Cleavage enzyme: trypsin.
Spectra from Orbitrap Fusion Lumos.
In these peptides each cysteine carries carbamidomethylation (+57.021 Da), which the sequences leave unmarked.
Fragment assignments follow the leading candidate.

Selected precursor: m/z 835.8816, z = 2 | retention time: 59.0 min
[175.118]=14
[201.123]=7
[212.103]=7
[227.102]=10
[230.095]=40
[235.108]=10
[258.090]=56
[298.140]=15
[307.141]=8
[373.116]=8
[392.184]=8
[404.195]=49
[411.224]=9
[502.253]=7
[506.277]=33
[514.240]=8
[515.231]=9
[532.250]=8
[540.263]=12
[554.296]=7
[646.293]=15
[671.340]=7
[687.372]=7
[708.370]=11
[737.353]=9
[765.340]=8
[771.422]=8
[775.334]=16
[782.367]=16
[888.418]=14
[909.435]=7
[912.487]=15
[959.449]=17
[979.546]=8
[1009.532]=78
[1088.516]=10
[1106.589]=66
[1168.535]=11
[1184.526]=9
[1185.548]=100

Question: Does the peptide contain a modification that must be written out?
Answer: No, none.

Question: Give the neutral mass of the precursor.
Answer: 1669.749 Da, obtained as 2 × (m/z − 1.00728).

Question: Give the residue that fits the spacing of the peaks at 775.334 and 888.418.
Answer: The peaks are 113.084 apart, matching leucine or isoleucine (L/I) with residue mass 113.084.

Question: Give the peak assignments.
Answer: 201.123 -> a2+, 298.140 -> int(PEA), 307.141 -> y2+, 373.116 -> int(DPC), 404.195 -> y3+, 411.224 -> int(PEAL), 514.240 -> y4-H2O+, 532.250 -> y4+, 540.263 -> int(PEALE), 646.293 -> y5+, 775.334 -> y6+, 888.418 -> y7+, 959.449 -> y8+, 1185.548 -> y10+

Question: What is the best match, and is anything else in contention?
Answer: IDPCPEALENQPCK (99%)